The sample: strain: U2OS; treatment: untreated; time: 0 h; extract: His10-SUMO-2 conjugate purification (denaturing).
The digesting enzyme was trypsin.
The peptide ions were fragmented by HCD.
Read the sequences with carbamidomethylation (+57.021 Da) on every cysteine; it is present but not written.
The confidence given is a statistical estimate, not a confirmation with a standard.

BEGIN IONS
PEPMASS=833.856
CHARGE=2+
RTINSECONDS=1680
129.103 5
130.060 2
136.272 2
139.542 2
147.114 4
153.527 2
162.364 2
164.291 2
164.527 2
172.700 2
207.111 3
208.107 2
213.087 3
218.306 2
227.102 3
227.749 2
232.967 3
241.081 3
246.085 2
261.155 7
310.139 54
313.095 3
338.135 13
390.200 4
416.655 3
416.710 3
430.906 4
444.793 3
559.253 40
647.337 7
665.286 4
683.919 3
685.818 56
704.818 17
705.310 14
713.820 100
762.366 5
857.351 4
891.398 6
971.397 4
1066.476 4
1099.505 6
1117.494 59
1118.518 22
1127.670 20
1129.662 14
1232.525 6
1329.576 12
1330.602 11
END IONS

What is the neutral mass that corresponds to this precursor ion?
Using (m/z − 1.00728) × 2, the mass is 1665.697 Da.

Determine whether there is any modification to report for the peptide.
Yes, this peptide carries cyclisation to pyroglutamate on the N-terminus.

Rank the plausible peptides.
(pyro)-QEPPDPEEDKEENK (prob. 99%)

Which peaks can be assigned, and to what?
[(129.103, "y1-H2O"), (147.114, "y1"), (213.087, "a2"), (227.102, "internal EP"), (241.081, "b2"), (261.155, "y2"), (310.139, "a3"), (338.135, "b3"), (390.200, "y3"), (559.253, "y9++"), (647.337, "y5"), (665.286, "y11++"), (704.818, "y12-H2O++"), (705.310, "y12-NH3++"), (713.820, "y12++"), (762.366, "y6"), (891.398, "y7"), (1099.505, "y9-H2O"), (1117.494, "y9"), (1232.525, "y10"), (1329.576, "y11")]

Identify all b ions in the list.
b2 and b3.

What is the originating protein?
Methyl-CpG-binding domain protein 1 (MBD1, Q9UIS9), residues 539 to 552.

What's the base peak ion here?
The signal at m/z 713.820 corresponds to y12++, namely the last 12 residues (PPDPEEDKEENK), charge 2+.

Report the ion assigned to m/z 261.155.
Ion: y2. m/z: 261.155. Corresponds to the last 2 residues (NK), charge 1+.